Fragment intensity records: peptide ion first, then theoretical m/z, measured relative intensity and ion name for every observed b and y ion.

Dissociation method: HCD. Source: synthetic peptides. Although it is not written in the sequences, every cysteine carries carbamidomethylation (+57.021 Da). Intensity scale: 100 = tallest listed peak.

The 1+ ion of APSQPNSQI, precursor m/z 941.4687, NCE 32
169.097 ... 8 (b2) | 256.129 ... 4 (b3) | 260.160 ... 4 (y2) | 347.193 ... 8 (y3) | 384.188 ... 24 (b4)
461.235 ... 3 (y4) | 481.241 ... 1 (b5) | 558.288 ... 100 (y5) | 595.283 ... 9 (b6) | 682.315 ... 8 (b7)
686.347 ... 4 (y6) | 810.374 ... 7 (b8) | 870.432 ... 7 (y8)

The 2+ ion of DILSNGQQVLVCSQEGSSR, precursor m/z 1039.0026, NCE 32
175.119 ... 12 (y1) | 229.118 ... 33 (b2) | 262.151 ... 6 (y2) | 342.202 ... 8 (b3) | 349.183 ... 3 (y3)
406.204 ... 26 (y4) | 429.234 ... 7 (b4) | 535.247 ... 12 (y5) | 600.299 ... 6 (b6) | 663.306 ... 9 (y6)
728.357 ... 6 (b7) | 750.338 ... 29 (y7) | 856.416 ... 10 (b8) | 910.368 ... 100 (y8) | 955.484 ... 8 (b9)
1009.437 ... 75 (y9) | 1068.568 ... 3 (b10) | 1122.521 ... 94 (y10) | 1221.589 ... 45 (y11) | 1349.648 ... 30 (y12)
1477.706 ... 9 (y13) | 1534.728 ... 18 (y14) | 1648.771 ... 9 (y15) | 1735.803 ... 10 (y16)

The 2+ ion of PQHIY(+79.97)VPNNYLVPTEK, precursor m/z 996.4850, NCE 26
147.113 ... 2 (y1) | 226.119 ... 2 (b2) | 276.155 ... 2 (y2) | 363.178 ... 15 (b3) | 474.256 ... 100 (y4)
476.262 ... 13 (b4) | 572.253 ... 2 (b9^2) | 573.324 ... 12 (y5) | 653.784 ... 5 (b10^2) | 710.326 ... 3 (b11^2)
719.291 ... 9 (b5) | 759.861 ... 2 (b12^2) | 818.360 ... 33 (b6) | 883.929 ... 28 (y14^2) | 1174.610 ... 24 (y10)
1273.679 ... 6 (y11) | 1419.646 ... 7 (b11) | 1516.708 ... 6 (y12) | 1518.714 ... 37 (b12)

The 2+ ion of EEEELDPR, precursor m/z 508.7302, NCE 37
175.119 ... 10 (y1) | 259.092 ... 8 (b2) | 272.172 ... 100 (y2) | 387.199 ... 1 (y3) | 500.283 ... 1 (y4)
629.325 ... 2 (y5) | 758.368 ... 3 (y6)